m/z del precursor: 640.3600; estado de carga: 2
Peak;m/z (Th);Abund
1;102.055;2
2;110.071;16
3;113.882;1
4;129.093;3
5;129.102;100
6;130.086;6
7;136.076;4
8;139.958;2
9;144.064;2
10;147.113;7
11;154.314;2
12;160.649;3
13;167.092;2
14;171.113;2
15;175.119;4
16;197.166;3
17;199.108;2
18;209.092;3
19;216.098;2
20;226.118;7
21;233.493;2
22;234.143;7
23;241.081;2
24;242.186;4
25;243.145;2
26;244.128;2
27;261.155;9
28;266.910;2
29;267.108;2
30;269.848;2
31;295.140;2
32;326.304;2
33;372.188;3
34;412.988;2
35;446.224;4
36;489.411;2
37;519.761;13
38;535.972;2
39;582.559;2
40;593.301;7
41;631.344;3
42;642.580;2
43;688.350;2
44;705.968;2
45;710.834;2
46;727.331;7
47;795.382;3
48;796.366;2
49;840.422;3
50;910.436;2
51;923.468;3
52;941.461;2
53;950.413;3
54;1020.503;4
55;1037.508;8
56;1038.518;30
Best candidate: IKPTISGHPDSK
Confidence: probable
Other possibilities: n/a
PTMs: none | Theoretical neutral mass: 1278.6932 Da | Precursor error: +9.6 ppm | Intensity explained: 66% | Source protein: Sperm acrosome developmental regulator (SPACDR, Q8IZ16) | Protein positions: 29-40 | Species: Homo sapiens | Precursor neutral mass: 1278.705 Da
Fragment matches:
110.071 immonium H
129.102 y1-H2O+
130.086 y1-NH3+
147.113 y1+
234.143 y2+
242.186 b2+
446.224 y4+
519.761 y10++
593.301 internal-PTISGH
631.344 p-H2O++
727.331 y7+
840.422 y8+
923.468 y9-H2O+
941.461 y9+
1020.503 y10-H2O+
1038.518 y10+

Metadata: The specimen is from Homo sapiens. Experimental condition: material: ejaculated spermatozoa. Cleaved with trypsin. Fragmentation = HCD.